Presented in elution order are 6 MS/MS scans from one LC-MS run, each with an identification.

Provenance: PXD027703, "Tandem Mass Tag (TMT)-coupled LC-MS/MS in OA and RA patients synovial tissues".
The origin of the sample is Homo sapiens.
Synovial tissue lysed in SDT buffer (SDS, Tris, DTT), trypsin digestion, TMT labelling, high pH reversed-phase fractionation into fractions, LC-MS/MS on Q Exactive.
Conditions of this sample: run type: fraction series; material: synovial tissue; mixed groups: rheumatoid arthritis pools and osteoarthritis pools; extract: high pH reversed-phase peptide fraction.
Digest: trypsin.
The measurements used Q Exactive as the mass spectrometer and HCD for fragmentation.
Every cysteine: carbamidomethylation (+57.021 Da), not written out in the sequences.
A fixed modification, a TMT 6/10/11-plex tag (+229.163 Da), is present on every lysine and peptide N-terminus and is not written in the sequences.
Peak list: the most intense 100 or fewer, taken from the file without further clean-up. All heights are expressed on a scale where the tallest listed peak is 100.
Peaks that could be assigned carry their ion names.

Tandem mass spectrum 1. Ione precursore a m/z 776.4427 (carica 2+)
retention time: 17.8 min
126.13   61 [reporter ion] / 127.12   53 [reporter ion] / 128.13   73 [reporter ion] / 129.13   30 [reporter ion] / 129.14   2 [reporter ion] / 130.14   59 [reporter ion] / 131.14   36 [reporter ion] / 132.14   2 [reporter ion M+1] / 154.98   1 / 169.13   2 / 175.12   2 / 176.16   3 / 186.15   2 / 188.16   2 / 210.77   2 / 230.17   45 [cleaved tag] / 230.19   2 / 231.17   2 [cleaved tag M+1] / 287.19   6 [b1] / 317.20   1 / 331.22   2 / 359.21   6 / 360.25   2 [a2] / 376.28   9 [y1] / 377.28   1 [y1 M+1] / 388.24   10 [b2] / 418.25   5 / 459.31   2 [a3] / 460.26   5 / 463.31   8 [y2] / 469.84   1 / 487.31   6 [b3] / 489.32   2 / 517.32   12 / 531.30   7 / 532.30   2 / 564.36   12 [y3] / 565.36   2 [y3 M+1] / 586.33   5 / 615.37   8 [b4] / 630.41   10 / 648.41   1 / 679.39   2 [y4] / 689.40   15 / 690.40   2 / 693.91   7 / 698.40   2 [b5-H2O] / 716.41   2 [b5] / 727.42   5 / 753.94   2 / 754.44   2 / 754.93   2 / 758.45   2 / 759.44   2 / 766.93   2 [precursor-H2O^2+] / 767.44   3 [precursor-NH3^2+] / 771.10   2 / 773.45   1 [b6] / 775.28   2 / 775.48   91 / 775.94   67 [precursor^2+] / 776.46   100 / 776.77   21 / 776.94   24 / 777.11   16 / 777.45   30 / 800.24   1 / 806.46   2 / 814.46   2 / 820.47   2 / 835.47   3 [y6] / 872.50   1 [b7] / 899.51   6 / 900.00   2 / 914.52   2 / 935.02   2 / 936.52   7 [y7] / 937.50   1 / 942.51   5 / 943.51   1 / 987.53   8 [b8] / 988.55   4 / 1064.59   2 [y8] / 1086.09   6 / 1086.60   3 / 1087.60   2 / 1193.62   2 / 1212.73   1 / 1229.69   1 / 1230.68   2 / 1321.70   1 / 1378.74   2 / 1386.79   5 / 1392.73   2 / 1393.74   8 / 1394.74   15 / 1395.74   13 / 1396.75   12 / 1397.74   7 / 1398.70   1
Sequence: GTVQTGVDTSK as its M+1 isotope
Certainty: fairly confident
Chemical formula: C60[13C]8H117N15[15N]2O23; Theoretical neutral mass: 1549.8717 Da; Order not shown by the fragments: none

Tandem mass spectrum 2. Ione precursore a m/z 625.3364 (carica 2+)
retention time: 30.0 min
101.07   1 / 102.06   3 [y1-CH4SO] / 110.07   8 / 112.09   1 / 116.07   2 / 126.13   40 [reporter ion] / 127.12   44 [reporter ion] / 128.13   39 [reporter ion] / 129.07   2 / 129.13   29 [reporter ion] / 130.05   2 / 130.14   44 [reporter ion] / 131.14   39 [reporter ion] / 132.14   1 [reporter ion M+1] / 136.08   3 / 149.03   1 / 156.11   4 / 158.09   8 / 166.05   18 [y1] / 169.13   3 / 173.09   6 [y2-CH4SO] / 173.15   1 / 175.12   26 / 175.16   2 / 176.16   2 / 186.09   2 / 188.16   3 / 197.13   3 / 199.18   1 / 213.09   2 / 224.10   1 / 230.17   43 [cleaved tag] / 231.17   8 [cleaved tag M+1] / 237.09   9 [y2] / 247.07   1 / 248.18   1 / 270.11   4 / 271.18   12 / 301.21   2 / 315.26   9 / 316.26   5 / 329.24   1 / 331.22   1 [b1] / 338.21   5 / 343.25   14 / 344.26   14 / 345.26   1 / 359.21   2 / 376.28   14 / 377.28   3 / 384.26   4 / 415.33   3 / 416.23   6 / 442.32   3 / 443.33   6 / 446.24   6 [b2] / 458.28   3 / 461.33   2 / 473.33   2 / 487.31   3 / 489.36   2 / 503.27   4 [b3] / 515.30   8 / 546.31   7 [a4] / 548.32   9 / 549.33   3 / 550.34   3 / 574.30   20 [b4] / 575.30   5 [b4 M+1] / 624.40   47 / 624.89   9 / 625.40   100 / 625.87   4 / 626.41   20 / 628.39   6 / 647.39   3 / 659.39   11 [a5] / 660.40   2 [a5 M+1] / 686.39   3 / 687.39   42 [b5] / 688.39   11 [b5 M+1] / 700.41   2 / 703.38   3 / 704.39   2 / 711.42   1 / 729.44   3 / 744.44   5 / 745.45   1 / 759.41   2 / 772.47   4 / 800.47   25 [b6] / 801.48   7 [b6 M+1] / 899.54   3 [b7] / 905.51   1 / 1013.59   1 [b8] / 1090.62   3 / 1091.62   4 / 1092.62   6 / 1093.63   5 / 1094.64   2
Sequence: TDGALLVNAM[Oxidation]
Certainty: confident
Chemical formula: C50[13C]4H93N12[15N]O18S; Theoretical neutral mass: 1248.6587 Da; Order not shown by the fragments: none

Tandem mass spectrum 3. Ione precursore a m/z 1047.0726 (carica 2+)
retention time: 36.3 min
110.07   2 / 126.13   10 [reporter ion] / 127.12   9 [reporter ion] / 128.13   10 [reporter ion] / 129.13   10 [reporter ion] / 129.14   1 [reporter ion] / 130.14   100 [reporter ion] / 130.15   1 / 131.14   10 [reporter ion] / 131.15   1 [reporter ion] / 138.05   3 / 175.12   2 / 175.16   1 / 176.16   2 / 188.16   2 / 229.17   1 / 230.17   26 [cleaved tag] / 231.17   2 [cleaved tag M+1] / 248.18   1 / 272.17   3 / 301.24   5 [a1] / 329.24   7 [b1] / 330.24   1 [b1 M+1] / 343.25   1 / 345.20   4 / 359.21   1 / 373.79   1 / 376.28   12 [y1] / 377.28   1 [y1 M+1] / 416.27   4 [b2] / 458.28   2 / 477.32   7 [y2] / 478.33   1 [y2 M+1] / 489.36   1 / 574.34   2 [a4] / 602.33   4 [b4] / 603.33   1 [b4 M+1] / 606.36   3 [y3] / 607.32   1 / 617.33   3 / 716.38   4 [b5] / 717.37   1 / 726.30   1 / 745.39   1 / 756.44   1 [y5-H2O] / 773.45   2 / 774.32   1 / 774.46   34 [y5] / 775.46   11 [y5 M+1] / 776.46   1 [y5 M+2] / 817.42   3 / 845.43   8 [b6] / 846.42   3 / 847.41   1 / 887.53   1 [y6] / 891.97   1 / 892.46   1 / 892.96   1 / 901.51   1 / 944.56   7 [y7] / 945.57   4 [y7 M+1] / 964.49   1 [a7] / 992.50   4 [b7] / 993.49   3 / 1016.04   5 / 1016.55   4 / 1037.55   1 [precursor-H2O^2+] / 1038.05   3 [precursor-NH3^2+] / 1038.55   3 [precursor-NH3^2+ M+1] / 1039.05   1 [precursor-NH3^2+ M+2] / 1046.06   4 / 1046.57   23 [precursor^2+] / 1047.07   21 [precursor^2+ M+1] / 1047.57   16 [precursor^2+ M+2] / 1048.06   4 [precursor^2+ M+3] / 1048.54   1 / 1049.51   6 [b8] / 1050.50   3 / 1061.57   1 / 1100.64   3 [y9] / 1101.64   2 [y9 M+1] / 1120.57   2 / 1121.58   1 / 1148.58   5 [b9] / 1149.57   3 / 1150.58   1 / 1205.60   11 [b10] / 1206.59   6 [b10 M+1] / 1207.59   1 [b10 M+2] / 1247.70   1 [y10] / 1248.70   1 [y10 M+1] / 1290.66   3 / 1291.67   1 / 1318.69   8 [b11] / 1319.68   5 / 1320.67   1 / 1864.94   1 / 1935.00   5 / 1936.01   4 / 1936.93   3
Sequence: VSGENEFGVGIPAETK as its M+1 isotope
Certainty: confident
Chemical formula: C87[13C]8H152N20[15N]2O30; Theoretical neutral mass: 2091.1254 Da; Order not shown by the fragments: G3-E4, P12-A13

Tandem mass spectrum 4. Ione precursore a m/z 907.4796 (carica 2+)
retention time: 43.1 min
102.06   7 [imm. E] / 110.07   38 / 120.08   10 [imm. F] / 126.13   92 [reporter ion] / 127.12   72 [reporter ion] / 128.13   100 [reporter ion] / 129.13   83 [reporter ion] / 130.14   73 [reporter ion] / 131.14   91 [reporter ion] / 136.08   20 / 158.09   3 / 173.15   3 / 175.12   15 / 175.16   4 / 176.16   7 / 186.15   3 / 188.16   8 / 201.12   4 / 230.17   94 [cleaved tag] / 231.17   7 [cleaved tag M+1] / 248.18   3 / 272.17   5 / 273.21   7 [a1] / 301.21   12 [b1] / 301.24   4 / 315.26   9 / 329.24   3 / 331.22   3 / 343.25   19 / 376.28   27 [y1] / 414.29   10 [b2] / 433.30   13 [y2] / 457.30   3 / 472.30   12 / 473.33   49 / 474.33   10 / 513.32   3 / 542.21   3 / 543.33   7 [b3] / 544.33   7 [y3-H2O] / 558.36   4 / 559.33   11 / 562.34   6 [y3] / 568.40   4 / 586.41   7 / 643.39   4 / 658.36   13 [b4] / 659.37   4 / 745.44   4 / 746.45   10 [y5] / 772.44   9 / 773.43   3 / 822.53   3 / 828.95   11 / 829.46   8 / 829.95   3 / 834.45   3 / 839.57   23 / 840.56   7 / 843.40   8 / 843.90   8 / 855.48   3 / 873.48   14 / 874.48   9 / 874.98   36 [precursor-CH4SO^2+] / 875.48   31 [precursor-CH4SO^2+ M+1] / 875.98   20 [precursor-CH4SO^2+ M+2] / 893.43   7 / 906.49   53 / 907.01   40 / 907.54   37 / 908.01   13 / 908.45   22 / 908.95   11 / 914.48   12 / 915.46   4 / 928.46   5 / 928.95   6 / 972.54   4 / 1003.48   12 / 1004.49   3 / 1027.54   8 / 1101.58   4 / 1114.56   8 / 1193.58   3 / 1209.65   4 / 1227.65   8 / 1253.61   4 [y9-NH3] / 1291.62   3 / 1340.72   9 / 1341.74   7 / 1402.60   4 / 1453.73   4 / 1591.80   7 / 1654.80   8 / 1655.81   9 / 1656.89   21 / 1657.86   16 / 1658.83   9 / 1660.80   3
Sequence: ALEDM[Oxidation]FDALEGK as its M+1 isotope
Certainty: confident
Chemical formula: C74[13C]8H131N15[15N]2O26S; Theoretical neutral mass: 1811.9381 Da; Order not shown by the fragments: M5-D7, A8-L9

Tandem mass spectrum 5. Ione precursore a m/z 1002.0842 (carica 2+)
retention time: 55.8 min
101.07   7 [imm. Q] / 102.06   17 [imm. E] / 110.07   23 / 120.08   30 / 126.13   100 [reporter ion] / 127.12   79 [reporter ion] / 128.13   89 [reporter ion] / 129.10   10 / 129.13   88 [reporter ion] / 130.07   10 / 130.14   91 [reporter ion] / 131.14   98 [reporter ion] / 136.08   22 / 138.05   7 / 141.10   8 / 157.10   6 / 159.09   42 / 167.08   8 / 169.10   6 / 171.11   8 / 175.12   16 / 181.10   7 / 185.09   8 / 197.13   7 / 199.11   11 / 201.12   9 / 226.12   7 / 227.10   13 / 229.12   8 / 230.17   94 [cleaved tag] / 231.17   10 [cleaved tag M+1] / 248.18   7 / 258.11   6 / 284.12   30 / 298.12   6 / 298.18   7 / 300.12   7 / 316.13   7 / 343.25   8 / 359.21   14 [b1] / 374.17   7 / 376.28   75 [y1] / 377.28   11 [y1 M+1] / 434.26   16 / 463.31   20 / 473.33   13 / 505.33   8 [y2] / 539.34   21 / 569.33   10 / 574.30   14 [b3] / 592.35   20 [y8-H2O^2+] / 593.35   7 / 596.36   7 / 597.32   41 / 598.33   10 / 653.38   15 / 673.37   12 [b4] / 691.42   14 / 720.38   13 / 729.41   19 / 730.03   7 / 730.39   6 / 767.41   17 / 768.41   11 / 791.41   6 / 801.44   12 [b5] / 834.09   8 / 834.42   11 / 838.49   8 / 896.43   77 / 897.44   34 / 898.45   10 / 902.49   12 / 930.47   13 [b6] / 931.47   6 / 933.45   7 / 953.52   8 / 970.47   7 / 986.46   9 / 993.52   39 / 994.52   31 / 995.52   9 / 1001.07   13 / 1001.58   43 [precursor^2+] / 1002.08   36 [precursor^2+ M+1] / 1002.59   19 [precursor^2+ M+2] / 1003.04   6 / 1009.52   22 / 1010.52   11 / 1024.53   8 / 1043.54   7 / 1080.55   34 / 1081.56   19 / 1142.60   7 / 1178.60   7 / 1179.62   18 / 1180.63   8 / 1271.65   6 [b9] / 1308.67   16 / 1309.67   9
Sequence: ESQVQELVELIEK as its M+1 isotope
Certainty: fairly confident
Chemical formula: C83[13C]8H154N18[15N]2O29; Theoretical neutral mass: 2001.1400 Da; Order not shown by the fragments: S2-Q3, L7-E9

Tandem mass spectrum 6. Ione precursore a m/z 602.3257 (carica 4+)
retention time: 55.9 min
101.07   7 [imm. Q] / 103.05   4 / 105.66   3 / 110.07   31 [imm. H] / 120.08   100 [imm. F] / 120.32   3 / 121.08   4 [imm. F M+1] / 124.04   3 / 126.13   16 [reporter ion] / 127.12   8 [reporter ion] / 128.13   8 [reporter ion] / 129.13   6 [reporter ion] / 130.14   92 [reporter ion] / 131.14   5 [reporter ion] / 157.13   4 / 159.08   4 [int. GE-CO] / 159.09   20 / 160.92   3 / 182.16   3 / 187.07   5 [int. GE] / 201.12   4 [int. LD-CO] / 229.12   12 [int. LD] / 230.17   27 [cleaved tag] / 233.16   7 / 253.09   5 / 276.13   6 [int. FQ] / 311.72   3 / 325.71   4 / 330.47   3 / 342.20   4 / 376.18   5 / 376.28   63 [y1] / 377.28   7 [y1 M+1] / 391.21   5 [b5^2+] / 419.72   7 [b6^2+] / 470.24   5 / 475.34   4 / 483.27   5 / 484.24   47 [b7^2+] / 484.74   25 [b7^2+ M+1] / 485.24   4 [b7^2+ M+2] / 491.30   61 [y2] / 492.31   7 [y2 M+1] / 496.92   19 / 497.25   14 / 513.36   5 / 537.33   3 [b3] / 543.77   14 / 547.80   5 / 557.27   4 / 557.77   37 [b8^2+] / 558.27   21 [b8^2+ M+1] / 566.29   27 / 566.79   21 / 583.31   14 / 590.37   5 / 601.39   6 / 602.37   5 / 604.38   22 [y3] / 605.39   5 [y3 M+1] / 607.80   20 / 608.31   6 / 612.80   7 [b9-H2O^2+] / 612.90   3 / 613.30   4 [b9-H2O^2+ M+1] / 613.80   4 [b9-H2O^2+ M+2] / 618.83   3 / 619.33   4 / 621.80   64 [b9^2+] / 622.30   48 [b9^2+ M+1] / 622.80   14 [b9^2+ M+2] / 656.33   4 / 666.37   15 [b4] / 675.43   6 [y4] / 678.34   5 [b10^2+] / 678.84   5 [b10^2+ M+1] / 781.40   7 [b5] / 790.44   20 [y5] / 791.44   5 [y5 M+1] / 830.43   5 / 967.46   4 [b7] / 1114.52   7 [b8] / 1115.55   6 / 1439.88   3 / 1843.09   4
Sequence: IGHEN[Deamidated]GEFQIFLDALDK as its M+1 isotope
Certainty: fairly confident
Chemical formula: C104[13C]8H171N23[15N]2O33; Theoretical neutral mass: 2404.2680 Da; Order not shown by the fragments: I1-H3, F11-L12